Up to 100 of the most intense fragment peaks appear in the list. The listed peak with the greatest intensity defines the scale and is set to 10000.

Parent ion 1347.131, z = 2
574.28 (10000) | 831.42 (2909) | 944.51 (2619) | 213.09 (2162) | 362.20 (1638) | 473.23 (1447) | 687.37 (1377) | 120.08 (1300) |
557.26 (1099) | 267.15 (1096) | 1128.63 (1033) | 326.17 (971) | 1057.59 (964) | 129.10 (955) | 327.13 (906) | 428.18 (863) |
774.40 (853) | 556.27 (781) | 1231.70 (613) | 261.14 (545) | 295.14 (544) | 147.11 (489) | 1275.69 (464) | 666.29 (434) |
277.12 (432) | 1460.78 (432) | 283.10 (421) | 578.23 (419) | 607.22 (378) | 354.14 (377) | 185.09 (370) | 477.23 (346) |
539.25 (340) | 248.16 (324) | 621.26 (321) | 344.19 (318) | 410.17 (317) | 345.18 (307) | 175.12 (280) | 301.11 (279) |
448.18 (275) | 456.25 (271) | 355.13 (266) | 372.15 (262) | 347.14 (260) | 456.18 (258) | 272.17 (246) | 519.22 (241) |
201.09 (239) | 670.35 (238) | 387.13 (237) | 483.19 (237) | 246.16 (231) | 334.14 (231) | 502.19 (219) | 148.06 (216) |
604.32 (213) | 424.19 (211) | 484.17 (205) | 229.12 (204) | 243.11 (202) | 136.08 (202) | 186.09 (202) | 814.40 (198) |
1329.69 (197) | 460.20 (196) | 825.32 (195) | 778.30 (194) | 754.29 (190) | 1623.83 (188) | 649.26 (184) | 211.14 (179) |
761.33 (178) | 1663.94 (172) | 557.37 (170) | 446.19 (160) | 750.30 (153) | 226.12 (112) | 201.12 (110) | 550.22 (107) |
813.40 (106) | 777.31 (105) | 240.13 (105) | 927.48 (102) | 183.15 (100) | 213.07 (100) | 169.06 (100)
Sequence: FFEGNAEQM(+15.99)YNAFAILGSLPDNTK
Probability: 99%
Modified residues: oxidation on M9
Chemical formula: C121H177N29O39S
Explained intensity: 81%
Bond coverage: 17 of 23
Marked peaks:
120.08	imm. F
129.10	y1-H2O
136.08	imm. Y
147.11	y1
183.15	int LP-CO
185.09	int PD-CO
186.09	int NA
201.09	int AE
201.12	int SL
211.14	int LP
213.09	int PD
243.11	int GNA
248.16	y2
267.15	a2
277.12	int FE
283.10	int EGN-H2O
295.14	b2
301.11	int EGN
326.17	int LPD
327.13	int PDN
334.14	int FEG
344.19	y3-H2O
345.18	y3-NH3
362.20	y3
372.15	int EGNA
424.19	b3
428.18	int PDNT
448.18	int FEGN
460.20	y4-NH3
477.23	y4
556.27	y5-H2O
557.26	y5-NH3
574.28	y5
578.23	b5-NH3
649.26	b6-NH3
666.29	b6
670.35	y6-NH3
687.37	y6
774.40	y7
777.31	b7-H2O
778.30	b7-NH3
813.40	y8-H2O
814.40	y8-NH3
831.42	y8
927.48	y9-NH3
944.51	y9
1057.59	y10
1128.63	y11
1275.69	y12
1329.69	y13-NH3
1460.78	y14
1623.83	y15

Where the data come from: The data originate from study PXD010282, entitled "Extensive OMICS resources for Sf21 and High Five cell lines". Organisms in this study: Spodoptera frugiperda and Trichoplusia ni. Sample details: strain: Sf21; material: cells; extract: tryptic peptides, high pH reversed-phase prefractionated; method: MaxQuant Andromeda peak list, HCD FTMS. The peptides result from digestion with trypsin. Processing: isotope clusters collapsed and converted to charge 1; other peaks left as measured.